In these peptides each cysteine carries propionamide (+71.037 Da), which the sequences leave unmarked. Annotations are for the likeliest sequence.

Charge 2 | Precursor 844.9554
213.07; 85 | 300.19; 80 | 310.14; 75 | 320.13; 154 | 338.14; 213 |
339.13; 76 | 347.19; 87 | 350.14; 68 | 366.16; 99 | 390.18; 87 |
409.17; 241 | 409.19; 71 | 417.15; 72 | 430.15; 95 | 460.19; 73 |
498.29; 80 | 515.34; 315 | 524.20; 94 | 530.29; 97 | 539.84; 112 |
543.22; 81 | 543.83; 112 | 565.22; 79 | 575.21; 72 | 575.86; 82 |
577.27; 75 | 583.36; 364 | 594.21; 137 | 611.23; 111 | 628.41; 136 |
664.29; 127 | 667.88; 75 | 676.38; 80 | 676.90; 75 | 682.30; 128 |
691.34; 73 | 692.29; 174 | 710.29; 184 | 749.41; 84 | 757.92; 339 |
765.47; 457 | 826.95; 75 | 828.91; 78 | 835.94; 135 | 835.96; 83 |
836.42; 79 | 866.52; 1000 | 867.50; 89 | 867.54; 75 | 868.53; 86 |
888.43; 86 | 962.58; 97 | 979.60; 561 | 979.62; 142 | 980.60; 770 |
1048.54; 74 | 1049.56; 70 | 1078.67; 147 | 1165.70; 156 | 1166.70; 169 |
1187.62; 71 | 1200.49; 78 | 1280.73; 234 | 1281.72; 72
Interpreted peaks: 515.34 -> y4, 628.41 -> y5 +L, 765.47 -> y6 +H, 866.52 -> y7 +T, 979.60 -> y8 +L, 1078.67 -> y9 +V, 539.84 -> y9++, 1165.70 -> y10 +S, 583.36 -> y10++, 1280.73 -> y11 +D, 676.38 -> y12++ +A, 757.92 -> y13++ +Y, 338.14 -> b3 +SSY, 409.17 -> b4 +A, 524.20 -> b5 +D, 611.23 -> b6 +S, 710.29 -> b7 +V, 962.58 -> y8-NH3, 667.88 -> y12-NH3++, 749.41 -> y13-NH3++, 692.29 -> b7-H2O, 310.14 -> a3, 835.94 -> parent-H2O++, 836.42 -> parent-NH3++, 300.19 -> internal SVL, 350.14 -> internal YAD, 1166.70 -> y10 M+1
Assignment: SSYADSVLTHLNLLR
Estimated probability: 99%
PTMs: none; Share of listed intensity explained: 59%; Cleavages seen: 10 of 14; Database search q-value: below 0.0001; From protein: Ectoderm-neural cortex protein 1 (ENC1, O14682); Location: 26-40; Observed mass: 1687.896 Da; Residues the ladder does not order: N12-R15

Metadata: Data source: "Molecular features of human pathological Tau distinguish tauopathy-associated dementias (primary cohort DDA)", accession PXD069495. The material is from Homo sapiens. Recorded for this sample: material: cerebral cortex; clinical group: chronic traumatic encephalopathy; extract: sarkosyl-insoluble fraction. Protein cleavage by trypsin. Instrument: timsTOF Pro.